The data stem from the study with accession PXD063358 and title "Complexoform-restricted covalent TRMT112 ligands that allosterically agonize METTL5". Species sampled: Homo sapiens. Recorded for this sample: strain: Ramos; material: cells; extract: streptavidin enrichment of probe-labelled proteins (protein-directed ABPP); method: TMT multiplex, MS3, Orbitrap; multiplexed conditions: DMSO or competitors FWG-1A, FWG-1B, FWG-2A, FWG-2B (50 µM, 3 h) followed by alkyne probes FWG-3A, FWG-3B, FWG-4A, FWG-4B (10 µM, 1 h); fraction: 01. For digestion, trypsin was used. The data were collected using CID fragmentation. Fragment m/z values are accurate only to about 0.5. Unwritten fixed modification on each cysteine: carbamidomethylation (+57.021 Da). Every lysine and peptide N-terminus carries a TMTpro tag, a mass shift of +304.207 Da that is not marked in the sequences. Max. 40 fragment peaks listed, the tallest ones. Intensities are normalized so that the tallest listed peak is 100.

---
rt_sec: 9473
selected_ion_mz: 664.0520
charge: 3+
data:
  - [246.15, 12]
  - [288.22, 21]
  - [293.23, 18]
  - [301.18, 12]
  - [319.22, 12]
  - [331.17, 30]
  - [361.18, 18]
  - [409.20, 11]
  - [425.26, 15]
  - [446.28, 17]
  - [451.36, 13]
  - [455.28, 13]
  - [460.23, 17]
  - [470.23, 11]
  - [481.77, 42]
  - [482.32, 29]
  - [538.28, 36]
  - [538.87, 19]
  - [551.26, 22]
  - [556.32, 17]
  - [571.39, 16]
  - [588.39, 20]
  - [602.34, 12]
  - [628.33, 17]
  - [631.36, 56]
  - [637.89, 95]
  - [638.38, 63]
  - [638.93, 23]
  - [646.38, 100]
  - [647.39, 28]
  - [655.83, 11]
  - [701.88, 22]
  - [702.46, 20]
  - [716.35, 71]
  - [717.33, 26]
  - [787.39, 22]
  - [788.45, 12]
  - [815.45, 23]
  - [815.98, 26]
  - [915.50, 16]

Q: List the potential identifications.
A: GLVQFLLQAGAQVDAR
Confidence: very high

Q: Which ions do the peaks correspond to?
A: 246.15: y2, 361.18: y3, 460.23: y4, 481.77: b6^2, 556.32: b3-H2O, 571.39: y11^2, 588.39: y5, 602.34: b8^2, 637.89: b9^2, 701.88: b11^2, 702.46: b4, 716.35: y7, 717.33: y7+i, 787.39: y8, 788.45: y8+i, 815.98: b13^2, 915.50: y9